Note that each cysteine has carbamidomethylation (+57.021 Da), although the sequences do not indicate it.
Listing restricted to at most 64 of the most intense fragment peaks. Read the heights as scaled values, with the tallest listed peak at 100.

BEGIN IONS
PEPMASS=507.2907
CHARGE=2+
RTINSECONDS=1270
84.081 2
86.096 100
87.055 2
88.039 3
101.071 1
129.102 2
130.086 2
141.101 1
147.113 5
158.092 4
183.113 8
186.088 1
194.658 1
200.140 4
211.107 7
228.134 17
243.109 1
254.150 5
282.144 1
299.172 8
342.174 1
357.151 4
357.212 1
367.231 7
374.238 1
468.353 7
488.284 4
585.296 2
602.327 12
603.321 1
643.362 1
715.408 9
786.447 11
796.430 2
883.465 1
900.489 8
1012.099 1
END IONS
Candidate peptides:
1. INALNNQVK - very strong, 99%
Formula: C43H76N14O14 | Cleavages seen: 7 of 8 | Precursor neutral mass: 1012.567 Da
Explained peaks: 84.081 -> Imm-K-NH3; 86.096 -> Imm-L/I; 87.055 -> Imm-N; 101.071 -> Imm-Q; 129.102 -> y_1-H2O; 130.086 -> y_1-NH3; 147.113 -> y_1; 158.092 -> int NA-CO; 186.088 -> int NA; 200.140 -> a_2; 211.107 -> b_2-NH3; 228.134 -> b_2; 243.109 -> int NQ; 282.144 -> b_3-NH3; 299.172 -> b_3; 357.151 -> int NNQ; 357.212 -> y_3-NH3; 374.238 -> y_3; 488.284 -> y_4; 585.296 -> y_5-NH3; 602.327 -> y_5; 715.408 -> y_6; 786.447 -> y_7; 883.465 -> y_8-NH3; 900.489 -> y_8

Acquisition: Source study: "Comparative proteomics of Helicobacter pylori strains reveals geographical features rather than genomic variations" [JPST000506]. Recorded for this sample: organism: Helicobacter pylori. The sample was digested using trypsin.